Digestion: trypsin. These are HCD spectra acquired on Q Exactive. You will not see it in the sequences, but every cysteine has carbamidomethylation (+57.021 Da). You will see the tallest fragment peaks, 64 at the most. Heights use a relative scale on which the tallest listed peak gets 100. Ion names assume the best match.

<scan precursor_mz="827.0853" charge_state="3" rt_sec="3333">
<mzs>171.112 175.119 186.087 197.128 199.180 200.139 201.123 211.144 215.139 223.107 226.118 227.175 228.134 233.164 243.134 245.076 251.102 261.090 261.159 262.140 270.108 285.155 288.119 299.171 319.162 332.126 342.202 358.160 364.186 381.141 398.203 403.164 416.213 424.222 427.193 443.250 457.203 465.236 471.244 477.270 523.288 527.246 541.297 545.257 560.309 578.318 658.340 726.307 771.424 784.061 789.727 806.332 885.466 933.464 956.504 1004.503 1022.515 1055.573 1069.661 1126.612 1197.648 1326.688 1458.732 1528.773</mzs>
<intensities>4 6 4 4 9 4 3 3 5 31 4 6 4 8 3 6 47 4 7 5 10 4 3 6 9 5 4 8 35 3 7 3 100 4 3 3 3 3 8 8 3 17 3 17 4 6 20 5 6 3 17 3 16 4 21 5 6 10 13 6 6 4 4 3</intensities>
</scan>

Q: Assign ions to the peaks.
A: int. AV (171.112), int. AN (186.087), int. LT-H2O (197.128), int. LL-CO (199.180), int. NI-CO (200.139), int. LT (215.139), a2 (223.107), int. LL (227.175), int. NI (228.134), int. IE (243.134), b2 (251.102), int. ME (261.090), y2 (262.140), int. PGD (270.108), int. VAN (285.155), int. ANI (299.171), y3 (319.162), int. AME (332.126), b3 (364.186), y4-H2O (398.203), int. AAME (403.164), y4 (416.213), b4 (477.270), y5-H2O (527.246), y5 (545.257), b5-H2O (560.309), b5 (578.318), y6 (658.340), y7 (771.424), y8 (885.466), b10-H2O (933.464), y9 (956.504), b11-H2O (1004.503), b11 (1022.515), y10 (1055.573), y11 (1126.612), y12 (1197.648), y13 (1326.688), y15 (1528.773)

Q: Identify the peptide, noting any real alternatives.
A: SYLLTGSGTAAMEAAVANIIEPGDK
Estimated confidence: confident
Lower-ranked matches: none found

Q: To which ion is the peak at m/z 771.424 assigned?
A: The signal at m/z 771.424 corresponds to y7, namely the last 7 residues (IIEPGDK), charge 1+.

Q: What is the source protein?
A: Alanine--glyoxylate aminotransferase family protein (HA285_06105, A0A7J4MWL7, Methanothermobacter thermautotrophicus), residues 55 to 79.

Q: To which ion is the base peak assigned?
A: The identity of the m/z 416.213 peak is y4: the last 4 residues (PGDK), charge 1+.